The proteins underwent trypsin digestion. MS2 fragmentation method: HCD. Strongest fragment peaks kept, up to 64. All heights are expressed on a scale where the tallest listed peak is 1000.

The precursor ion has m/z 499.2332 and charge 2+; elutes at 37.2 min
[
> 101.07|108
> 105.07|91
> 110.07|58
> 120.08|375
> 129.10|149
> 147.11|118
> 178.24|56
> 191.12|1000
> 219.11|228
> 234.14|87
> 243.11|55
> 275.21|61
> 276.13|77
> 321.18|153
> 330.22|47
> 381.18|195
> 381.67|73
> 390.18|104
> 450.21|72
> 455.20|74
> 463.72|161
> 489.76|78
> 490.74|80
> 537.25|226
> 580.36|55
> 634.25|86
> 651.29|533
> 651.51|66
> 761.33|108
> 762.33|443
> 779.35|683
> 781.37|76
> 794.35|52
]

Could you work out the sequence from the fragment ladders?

The precursor has m/z 499.2332 and charge 2+, which gives a neutral mass of 996.452 Da.

From the C-terminus, the y series, with water plus one proton (19.018) as its origin:
y1 147.11: +128.09 = K
y2 234.14: +87.03 = S
y3 321.18: +87.04 = S
y4 450.21: +129.03 = E
y5 537.25: +87.04 = S
y6 651.29: +114.04 = N
y7 779.35: +128.06 = Q
From the end of the y ladder to the whole peptide (MH+): 218.11 = possibly A + F (order not shown)

The steps fix {218.11}QNSESSK, where a mass stands for residues that they leave open.

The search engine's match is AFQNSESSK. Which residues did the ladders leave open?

AF accounts for the 218.11 gap (calc. 218.106).
Peptide mass: 996.451 Da (calculated).

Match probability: 99%
Peak assignments: 191.12 = a2, 779.35 = y7, 651.29 = y6, 762.33 = y7-NH3, 120.08 = imm. F, 219.11 = b2, 537.25 = y5, 381.18 = y7-H2O^2+, 463.72 = y8^2+, 321.18 = y3, 129.10 = y1-H2O, 147.11 = y1, 101.07 = imm. Q, 761.33 = y7-H2O, 390.18 = y7^2+, 234.14 = y2, 276.13 = int(FQ), 455.20 = y8-NH3^2+, 381.67 = y7-NH3^2+, 450.21 = y4